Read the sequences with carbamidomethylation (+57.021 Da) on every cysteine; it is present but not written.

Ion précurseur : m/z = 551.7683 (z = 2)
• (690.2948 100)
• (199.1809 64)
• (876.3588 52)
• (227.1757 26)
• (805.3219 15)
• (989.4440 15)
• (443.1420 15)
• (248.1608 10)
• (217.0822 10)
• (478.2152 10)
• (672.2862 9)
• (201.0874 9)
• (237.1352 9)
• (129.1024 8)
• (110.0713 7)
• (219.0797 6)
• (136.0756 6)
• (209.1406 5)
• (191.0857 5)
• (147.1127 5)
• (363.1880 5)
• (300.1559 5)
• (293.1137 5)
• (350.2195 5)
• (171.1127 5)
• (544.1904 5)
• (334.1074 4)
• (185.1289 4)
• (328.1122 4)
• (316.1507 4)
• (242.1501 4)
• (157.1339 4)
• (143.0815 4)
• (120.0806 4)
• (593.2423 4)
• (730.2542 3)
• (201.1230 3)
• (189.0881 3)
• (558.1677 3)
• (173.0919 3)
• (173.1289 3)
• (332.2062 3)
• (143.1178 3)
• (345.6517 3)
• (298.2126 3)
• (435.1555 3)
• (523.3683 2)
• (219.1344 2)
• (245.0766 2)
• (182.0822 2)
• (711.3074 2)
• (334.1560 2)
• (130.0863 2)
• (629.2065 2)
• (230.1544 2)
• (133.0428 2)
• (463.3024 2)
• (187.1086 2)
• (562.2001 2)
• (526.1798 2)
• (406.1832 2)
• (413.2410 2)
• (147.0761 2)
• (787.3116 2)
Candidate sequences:
- ILADPDDDTK (0.99)
Molecular formula: C46H75N11O20; Calculated mass: 1101.5190 Da; Bonds covered: 9 of 9; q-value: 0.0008; Protein: Epiplakin isoform X1 (eppk1, A0AC58HX54); Species: Danio rerio; Order taken from the database: none
Fragment assignments:
• (690.2948 100) <y6>
• (199.1809 64) <a2>
• (876.3588 52) <y8>
• (227.1757 26) <b2>
• (805.3219 15) <y7>
• (989.4440 15) <y9>
• (443.1420 15) <internal DPDD>
• (248.1608 10) <y2>
• (217.0822 10) <internal DT>
• (478.2152 10) <y4>
• (672.2862 9) <y6-H2O>
• (201.0874 9) <n/a>
• (237.1352 9) <n/a>
• (129.1024 8) <y1-H2O>
• (110.0713 7) <n/a>
• (219.0797 6) <n/a>
• (136.0756 6) <n/a>
• (209.1406 5) <n/a>
• (191.0857 5) <n/a>
• (147.1127 5) <y1>
• (363.1880 5) <y3>
• (300.1559 5) <internal LAD>
• (293.1137 5) <n/a>
• (350.2195 5) <n/a>
• (171.1127 5) <n/a>
• (544.1904 5) <internal PDDDT>
• (334.1074 4) <n/a>
• (185.1289 4) <internal LA>
• (328.1122 4) <internal DPD>
• (316.1507 4) <n/a>
• (242.1501 4) <n/a>
• (157.1339 4) <internal LA-CO>
• (143.0815 4) <n/a>
• (120.0806 4) <n/a>
• (593.2423 4) <y5>
• (730.2542 3) <n/a>
• (201.1230 3) <n/a>
• (189.0881 3) <internal DT-CO>
• (558.1677 3) <n/a>
• (173.0919 3) <n/a>
• (173.1289 3) <n/a>
• (332.2062 3) <n/a>
• (143.1178 3) <n/a>
• (345.6517 3) <y6^2>
• (298.2126 3) <b3>
• (435.1555 3) <n/a>
• (523.3683 2) <n/a>
• (219.1344 2) <n/a>
• (245.0766 2) <n/a>
• (182.0822 2) <n/a>
• (711.3074 2) <n/a>
• (334.1560 2) <n/a>
• (130.0863 2) <y1-NH3>
• (629.2065 2) <n/a>
• (230.1544 2) <n/a>
• (133.0428 2) <n/a>
• (463.3024 2) <n/a>
• (187.1086 2) <n/a>
• (562.2001 2) <n/a>
• (526.1798 2) <n/a>
• (406.1832 2) <n/a>
• (413.2410 2) <b4>
• (147.0761 2) <n/a>
• (787.3116 2) <y7-H2O>

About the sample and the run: The sample material stems from Danio rerio. The sample: material: gut; genotype: wild type. Proteolysis was carried out with trypsin. MS instrument: Orbitrap Exploris 480 | fragmentation: HCD.